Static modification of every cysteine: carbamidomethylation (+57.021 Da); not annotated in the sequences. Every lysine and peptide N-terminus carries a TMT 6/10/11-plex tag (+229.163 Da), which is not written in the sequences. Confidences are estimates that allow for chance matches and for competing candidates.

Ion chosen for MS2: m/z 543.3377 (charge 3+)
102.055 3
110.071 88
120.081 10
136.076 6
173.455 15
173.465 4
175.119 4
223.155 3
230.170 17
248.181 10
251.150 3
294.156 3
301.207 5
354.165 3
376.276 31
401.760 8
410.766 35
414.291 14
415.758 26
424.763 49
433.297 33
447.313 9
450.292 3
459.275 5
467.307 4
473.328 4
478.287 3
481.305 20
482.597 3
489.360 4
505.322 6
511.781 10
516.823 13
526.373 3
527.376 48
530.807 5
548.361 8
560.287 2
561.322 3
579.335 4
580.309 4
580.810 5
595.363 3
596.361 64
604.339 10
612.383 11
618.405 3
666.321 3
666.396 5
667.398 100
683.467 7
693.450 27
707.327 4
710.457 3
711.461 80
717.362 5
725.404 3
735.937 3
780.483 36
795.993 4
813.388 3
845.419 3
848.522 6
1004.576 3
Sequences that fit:
1) AIIPSHLAYGK (prob. 99%)
Elemental formula: C71[13C]8H128N16[15N]2O18
Monoisotopic mass: 1626.9863 Da
Share of listed intensity explained: 75%
Cleavages seen: 10 of 10
Source protein: Peptidyl-prolyl cis-trans isomerase FKBP11 (FKBP11, Q9NYL4)
Location: 111-121
Species: Homo sapiens
Measured neutral mass: 1626.991 Da
Residues whose order the peaks leave open: none
Assignments:
| m/z | ion |
|---|---|
| 667.398 | y4 |
| 110.071 | immonium H |
| 711.461 | b5 |
| 596.361 | y3 |
| 424.763 | b6^2 |
| 527.376 | b3 |
| 780.483 | y5 |
| 433.297 | y2 |
| 376.276 | y1 |
| 693.450 | b5-18 |
| 415.758 | b6-18^2 |
| 481.305 | b7^2 |
| 230.170 | tag ion |
| 414.291 | b2 |
| 516.823 | b8^2 |
| 683.467 | a5 |
| 136.076 | immonium Y |
| 848.522 | b6 |
| 301.207 | b1 |
| 459.275 | y6^2 |
| 579.335 | y3-17 |
| 251.150 | int. HL |
| 223.155 | int. HL-28 |
| 1004.576 | y7 |

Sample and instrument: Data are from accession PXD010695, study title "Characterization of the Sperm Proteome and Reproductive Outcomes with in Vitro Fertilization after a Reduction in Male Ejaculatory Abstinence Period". Sample species: Homo sapiens. Sample conditions: material: sperm from semen; clinical group: normal. Peptides were generated by digestion with trypsin. Acquisition details: instrument Orbitrap Fusion, fragmentation HCD.